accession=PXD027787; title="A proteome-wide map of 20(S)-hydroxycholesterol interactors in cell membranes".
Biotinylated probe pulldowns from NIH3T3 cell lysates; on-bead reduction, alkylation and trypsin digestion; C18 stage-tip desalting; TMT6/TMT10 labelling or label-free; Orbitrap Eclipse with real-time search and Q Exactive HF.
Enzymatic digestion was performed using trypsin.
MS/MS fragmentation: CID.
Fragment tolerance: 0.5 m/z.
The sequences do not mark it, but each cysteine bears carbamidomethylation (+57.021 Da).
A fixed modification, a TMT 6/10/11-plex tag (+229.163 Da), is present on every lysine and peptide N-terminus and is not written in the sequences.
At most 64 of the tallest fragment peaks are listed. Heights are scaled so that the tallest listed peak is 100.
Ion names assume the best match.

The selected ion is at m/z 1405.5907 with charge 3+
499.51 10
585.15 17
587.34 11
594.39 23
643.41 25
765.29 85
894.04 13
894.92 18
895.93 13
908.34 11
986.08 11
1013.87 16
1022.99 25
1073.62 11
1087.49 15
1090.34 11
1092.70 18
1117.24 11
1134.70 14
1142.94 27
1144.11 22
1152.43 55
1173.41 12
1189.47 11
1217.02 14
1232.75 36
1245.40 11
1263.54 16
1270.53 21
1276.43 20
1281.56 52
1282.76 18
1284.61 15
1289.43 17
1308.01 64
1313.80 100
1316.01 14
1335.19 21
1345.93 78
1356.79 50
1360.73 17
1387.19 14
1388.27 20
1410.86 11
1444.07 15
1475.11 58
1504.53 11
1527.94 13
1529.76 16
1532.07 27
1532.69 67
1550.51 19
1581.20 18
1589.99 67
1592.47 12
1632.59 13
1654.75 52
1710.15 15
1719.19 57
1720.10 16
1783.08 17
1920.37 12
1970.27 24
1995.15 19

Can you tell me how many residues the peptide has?
28 residues.

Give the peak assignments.
908.34 y7+; 1152.43 y9+ +DE; 587.34 b1+ +K; 594.39 b4++ +KNE; 643.41 b5++ +P; 765.29 b7++ +ED; 894.04 b9++ +EE; 1022.99 b11++ +EE; 1087.49 b12++ +E; 1217.02 b14++ +EE; 1281.56 b15++ +E; 1345.93 b16++ +E; 1475.11 b18++ +EE; 1532.69 b19++ +D; 1589.99 b20++ +D; 1719.19 b22++ +EE; 1783.08 b23++ +E; 1189.47 b23+++; 1970.27 b26++ +EED; 1313.80 b26+++; 1356.79 b27+++ +E

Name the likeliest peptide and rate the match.
KKNEPEDEEEEEEEEEEEDDEEEEEDEE 99%